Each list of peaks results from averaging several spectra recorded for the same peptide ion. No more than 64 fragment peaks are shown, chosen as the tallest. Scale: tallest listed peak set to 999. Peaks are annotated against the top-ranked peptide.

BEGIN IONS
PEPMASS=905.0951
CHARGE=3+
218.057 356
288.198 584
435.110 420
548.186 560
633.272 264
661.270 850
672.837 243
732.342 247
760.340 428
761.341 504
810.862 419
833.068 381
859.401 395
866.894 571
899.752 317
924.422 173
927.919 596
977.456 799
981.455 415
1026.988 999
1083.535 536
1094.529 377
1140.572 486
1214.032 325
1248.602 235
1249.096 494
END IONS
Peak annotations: {"y2": 288.198, "y8": 924.422, "y9": 981.455, "y10": 1094.529, "y12²⁺": 672.837, "y16²⁺": 927.919, "y17²⁺": 977.456, "y18²⁺": 1026.988, "y19²⁺": 1083.535, "y22²⁺": 1248.602, "b2": 218.057, "b4": 435.110, "b5": 548.186, "b6": 661.270, "b7": 760.340, "b8": 859.401, "b15²⁺": 866.894, "a6": 633.272, "a7": 732.342, "y22²⁺+i": 1249.096}
Matches:
1. GC[+57.0215]GC[+57.0215]LLVVDEEHHLIGTFTDGDLR, 90%
Modifications: carbamidomethylation on C2 and carbamidomethylation on C4
Molecular formula: C115H181N33O39S2
Cleavages seen: 11 of 23

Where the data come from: The biological source of the sample is Zea mays. The fragmentation method was CID.